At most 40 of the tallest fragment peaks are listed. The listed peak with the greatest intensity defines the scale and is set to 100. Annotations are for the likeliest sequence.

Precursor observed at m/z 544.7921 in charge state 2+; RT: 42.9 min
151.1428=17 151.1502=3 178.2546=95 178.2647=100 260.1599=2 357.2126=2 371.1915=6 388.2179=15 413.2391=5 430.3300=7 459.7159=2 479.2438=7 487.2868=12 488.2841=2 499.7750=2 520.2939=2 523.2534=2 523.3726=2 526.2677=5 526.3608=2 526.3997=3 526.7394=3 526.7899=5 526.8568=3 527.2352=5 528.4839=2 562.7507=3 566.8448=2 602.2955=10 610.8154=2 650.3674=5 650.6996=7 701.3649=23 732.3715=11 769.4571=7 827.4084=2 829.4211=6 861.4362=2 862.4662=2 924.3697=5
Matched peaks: 260.1599 (y2 +QL) | 388.2179 (y3 +Q) | 487.2868 (y4 +V) | 602.2955 (b5) | 701.3649 (b6 +V) | 829.4211 (b7 +Q) | 371.1915 (y3-NH3)
Possible identities:
  VQM[Oxidation]QVVQQL (prob. 0.75)
  ILM[Oxidation]NNVQQL (prob. 0.20)
Different peptides fit this precursor.

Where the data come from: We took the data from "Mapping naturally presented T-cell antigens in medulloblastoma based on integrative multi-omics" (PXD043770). The sample under study is from Homo sapiens. The peptides were analyzed without enzymatic digestion. The instrument in this experiment was Orbitrap Fusion Lumos; ions were fragmented by CID.